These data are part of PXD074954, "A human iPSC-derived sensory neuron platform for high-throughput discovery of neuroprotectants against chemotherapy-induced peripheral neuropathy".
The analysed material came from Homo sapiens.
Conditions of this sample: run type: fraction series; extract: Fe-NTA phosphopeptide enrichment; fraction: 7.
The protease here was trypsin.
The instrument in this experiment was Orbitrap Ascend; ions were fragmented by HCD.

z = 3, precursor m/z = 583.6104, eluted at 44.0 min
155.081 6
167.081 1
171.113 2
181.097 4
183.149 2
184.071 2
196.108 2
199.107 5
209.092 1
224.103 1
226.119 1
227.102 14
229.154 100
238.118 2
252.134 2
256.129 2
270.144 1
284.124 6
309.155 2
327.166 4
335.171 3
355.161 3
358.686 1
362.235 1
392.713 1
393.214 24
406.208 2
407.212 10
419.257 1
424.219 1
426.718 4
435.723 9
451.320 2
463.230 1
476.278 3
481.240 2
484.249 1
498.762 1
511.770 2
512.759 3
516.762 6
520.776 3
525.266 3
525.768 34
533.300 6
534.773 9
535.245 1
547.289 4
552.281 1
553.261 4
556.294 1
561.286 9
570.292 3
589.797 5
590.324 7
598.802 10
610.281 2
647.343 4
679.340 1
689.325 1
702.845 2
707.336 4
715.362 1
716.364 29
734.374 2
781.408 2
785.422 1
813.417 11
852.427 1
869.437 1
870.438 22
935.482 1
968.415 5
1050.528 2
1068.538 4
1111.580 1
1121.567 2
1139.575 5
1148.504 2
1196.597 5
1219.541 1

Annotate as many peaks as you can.
y2 +PL (229.154) | y8 (781.408) | y10 +PG (935.482) | b1 +[TMTpro]-G (362.235) | b2 +G (419.257) | b3 +G (476.278) | b4 +G (533.300) | b5 +G (590.324) | b6 +G (647.343) | b9 +S[Phospho]PG (968.415) | b7-98 (716.364) | b8-98 (813.417) | b9-98 (870.438) | b11-98 (1068.538) | b11-18 (1148.504) | b12-98 (1139.575) | b12-18 (1219.541) | b13-98 (1196.597) | internal PG (155.081) | internal PT-28 (171.113) | internal PT-18 (181.097) | internal PT (199.107) | internal PE-18 (209.092) | internal AGP (226.119) | internal PE (227.102) | internal GPT-18 (238.118) | internal PGP (252.134) | internal GPT (256.129) | internal PTA (270.144) | internal GPE (284.124) | internal GPTA (327.166) | internal AGPE (355.161) | internal PGPTA (424.219) | internal PGPTAG (481.240) | internal PTAGPE (553.261)

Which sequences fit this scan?
[TMTpro]-GGGGGGS[Phospho]PGPTAGPEPL (confidence 99%)

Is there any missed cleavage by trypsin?
None were missed.